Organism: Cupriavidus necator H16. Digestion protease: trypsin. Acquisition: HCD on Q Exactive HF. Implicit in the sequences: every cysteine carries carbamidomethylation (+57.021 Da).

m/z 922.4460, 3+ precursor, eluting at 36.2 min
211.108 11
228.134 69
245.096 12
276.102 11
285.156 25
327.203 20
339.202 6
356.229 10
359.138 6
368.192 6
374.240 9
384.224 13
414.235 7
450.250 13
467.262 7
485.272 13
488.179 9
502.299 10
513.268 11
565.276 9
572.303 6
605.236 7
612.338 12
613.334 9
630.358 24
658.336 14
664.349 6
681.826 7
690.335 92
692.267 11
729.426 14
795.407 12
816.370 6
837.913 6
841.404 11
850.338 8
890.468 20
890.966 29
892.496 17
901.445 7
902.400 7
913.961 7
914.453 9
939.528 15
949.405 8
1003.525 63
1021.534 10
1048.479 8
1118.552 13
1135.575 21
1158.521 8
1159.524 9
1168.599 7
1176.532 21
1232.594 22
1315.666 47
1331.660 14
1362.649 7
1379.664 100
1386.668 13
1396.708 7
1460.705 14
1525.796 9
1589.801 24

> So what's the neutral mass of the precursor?
2764.316 Da. Working: subtract the proton mass 1.00728 from the m/z, then multiply by 3.

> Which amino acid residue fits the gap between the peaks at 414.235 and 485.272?
gap=71.037; residue=alanine (A); residue mass=71.037

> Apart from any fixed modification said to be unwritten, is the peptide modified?
Yes, modified as follows: oxidation on M11 and oxidation on M16.

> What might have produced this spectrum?
VQVSASGSGQM[Oxidation]QPLPM[Oxidation]NEYVQQNLK
P(correct): 99%

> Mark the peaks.
1379.664: y11, 690.335: y11²⁺, 228.134: b2, 1003.525: y8-H2O, 1315.666: y11-CH4SO, 630.358: y5, 1589.801: y13, 1135.575: y9, 1176.532: b12, 327.203: b3, 892.496: y7, 658.336: y11-CH4SO²⁺, 729.426: y6, 1118.552: y9-NH3, 1386.668: b14, 485.272: b5, 245.096: int. PM[Oxidation], 795.407: y13²⁺, 211.108: b2-NH3, 276.102: int. QM[Oxidation], 502.299: y4, 356.229: y3-H2O, 1021.534: y8, 1159.524: b12-H2O 13C, 374.240: y3, 488.179: int. PM[Oxidation]NE, 613.334: y5-NH3, 1525.796: y13-CH4SO, 1158.521: b12-H2O, 1048.479: b11, 1362.649: y11-NH3, 467.262: b5-H2O, 414.235: b4, 901.445: b10, 681.826: y11-NH3²⁺, 339.202: int. QPL, 359.138: int. PM[Oxidation]N, 572.303: b6

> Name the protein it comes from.
ABC-type transporter, periplasmic component: PepT family (H16_A1474, Q0KBL2), residues 394 to 418 (not unique: other genes encoding it, 1).

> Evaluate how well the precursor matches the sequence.
Taking 922.4459 as the calculated m/z, the error equals +0.1 ppm.

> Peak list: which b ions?
b2, b3, b4, b5, b6, b10, b11, b12 and b14.